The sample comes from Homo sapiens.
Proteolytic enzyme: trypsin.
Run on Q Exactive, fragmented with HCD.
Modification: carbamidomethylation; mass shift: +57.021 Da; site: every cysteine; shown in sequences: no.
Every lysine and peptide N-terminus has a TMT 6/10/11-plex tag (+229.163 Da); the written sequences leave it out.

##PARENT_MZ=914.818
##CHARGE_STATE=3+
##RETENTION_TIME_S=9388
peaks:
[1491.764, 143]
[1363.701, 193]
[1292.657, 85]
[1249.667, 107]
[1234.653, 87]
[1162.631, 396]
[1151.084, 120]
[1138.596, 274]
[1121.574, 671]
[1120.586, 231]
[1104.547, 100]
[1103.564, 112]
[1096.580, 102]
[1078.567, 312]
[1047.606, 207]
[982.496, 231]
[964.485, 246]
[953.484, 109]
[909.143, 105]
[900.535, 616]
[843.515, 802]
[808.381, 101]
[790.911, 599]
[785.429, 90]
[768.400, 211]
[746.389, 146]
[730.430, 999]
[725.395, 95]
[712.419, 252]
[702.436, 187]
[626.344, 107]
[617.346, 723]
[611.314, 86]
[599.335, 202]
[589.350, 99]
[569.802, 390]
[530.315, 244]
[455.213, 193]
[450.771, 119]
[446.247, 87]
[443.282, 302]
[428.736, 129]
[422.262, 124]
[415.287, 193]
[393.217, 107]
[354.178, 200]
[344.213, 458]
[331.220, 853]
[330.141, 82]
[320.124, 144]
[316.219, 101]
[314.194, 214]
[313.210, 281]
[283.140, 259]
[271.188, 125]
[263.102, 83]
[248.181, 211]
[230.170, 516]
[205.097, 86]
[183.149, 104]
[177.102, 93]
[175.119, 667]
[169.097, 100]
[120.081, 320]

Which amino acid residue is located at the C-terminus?
That is arginine (R).

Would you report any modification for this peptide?
No modifications to list.

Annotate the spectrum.
mz,ion
120.08,immonium F
169.10,PA internal
175.12,y1
177.10,GF-28 internal
205.10,GF internal
230.17,cleaved tag
263.10,FD internal
283.14,PAN internal
313.21,y2-18
314.19,y2-17
316.22,a1
320.12,GFD internal
330.14,SNQ internal
331.22,y2
344.21,b1
354.18,PANA internal
393.22,y6^2
415.29,a2
428.74,y7^2
443.28,b2
446.25,y3
455.21,PIED internal
530.32,b3
569.80,y10^2
589.35,a4
599.34,b4-18
611.31,PIEDR internal
617.35,b4
626.34,y11^2
702.44,a5
712.42,b5-18
730.43,b5
768.40,y6-17
785.43,y6
790.91,y14^2
843.52,b6
900.54,b7
909.14,prec-17^3
953.48,y8-17
1047.61,b8
1120.59,y10-18
1121.57,y10-17
1138.60,y10
1162.63,b9
1234.65,y11-17
1249.67,b10
1363.70,b11
1491.76,b12

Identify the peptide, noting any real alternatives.
  NVSSILGFDSNQLPANAPIEDRR	99%